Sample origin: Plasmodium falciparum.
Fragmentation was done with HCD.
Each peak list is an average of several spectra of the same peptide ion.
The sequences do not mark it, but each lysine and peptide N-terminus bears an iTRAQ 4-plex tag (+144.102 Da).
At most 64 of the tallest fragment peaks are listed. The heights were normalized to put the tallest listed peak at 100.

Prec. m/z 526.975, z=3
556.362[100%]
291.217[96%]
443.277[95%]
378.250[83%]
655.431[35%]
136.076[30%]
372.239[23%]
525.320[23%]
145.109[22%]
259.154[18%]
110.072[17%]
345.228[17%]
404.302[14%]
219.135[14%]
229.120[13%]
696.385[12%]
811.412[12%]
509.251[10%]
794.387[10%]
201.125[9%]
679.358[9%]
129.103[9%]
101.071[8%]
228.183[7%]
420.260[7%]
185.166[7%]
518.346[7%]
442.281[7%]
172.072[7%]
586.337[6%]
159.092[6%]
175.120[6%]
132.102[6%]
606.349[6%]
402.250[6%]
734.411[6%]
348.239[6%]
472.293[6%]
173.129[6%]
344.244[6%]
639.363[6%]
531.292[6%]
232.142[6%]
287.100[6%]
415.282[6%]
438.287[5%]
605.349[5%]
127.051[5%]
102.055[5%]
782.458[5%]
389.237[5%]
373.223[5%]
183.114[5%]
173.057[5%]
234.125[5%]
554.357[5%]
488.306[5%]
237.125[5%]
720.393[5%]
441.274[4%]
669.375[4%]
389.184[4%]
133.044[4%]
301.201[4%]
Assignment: NIALVIDGNFSK - secure, 99%
Elemental formula: C66[13C]6H119N17[15N]2O20
Theoretical neutral mass: 1577.9021 Da
Bond coverage: 11 of 11
Ion assignments:
  145.109 cleaved tag
  172.072 int(GN)
  173.057 int(DG)
  201.125 int(ID-CO)
  229.120 int(ID)
  259.154 b_1
  287.100 int(DGN)
  291.217 y_1
  344.244 a_2
  372.239 b_2
  378.250 y_2
  415.282 a_3
  441.274 int(LVID)
  443.277 b_3
  525.320 y_3
  556.362 b_4
  639.363 y_4
  655.431 b_5
  679.358 y_5-NH3
  696.385 y_5
  794.387 y_6-NH3
  811.412 y_6